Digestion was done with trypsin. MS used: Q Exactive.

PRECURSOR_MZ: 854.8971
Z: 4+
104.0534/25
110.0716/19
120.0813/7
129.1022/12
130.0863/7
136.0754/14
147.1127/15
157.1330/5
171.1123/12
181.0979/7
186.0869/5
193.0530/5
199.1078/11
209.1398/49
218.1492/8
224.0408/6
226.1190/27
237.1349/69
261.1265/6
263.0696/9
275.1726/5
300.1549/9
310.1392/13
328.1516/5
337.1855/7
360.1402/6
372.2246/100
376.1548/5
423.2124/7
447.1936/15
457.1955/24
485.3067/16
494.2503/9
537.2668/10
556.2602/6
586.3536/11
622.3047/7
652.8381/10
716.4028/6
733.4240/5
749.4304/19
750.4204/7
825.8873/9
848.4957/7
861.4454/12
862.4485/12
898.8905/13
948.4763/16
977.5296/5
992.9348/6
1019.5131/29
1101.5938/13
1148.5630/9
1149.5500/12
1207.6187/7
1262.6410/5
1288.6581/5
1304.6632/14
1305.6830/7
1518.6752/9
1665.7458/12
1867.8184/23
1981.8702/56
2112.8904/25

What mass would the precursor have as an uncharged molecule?
Taking the proton mass 1.00728 off the m/z and then multiplying by 4 gives 3415.559 Da.

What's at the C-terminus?
The residue is lysine (K).

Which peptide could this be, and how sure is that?
HVWAGAGSVNESGHEFMANM[+15.9949]PTEEVFTLPQK (85%); alternatively HVWAGAGSVNESGHEFMANMP[+15.9949]TEEVFTLPQK (10%)

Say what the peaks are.
104.0534 Imm-M
110.0716 Imm-H
120.0813 Imm-F
129.1022 y1-H2O
130.0863 y1-NH3
147.1127 y1
171.1123 int(PT-CO)
181.0979 int(PT-H2O)
186.0869 int(AN)
199.1078 int(PT)
209.1398 a2
226.1190 int(PQ)
237.1349 b2
275.1726 y2
310.1392 int(PTE-H2O)
328.1516 int(PTE)
360.1402 int(TEE)
372.2246 y3
423.2124 b3
457.1955 int(PTEE)
485.3067 y4
494.2503 b4
556.2602 int(PTEEV)
586.3536 y5
622.3047 b6
716.4028 y6-NH3
733.4240 y6
898.8905 b17^2
1288.6581 y11
1518.6752 b15
1665.7458 b16
1867.8184 b18
1981.8702 b19

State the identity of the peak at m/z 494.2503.
The peak at m/z 494.2503 comes from b4, that is, the first 4 residues (HVWA), charge 1+.

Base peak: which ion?
What appears at m/z 372.2246 is y3, namely the last 3 residues (PQK), charge 1+.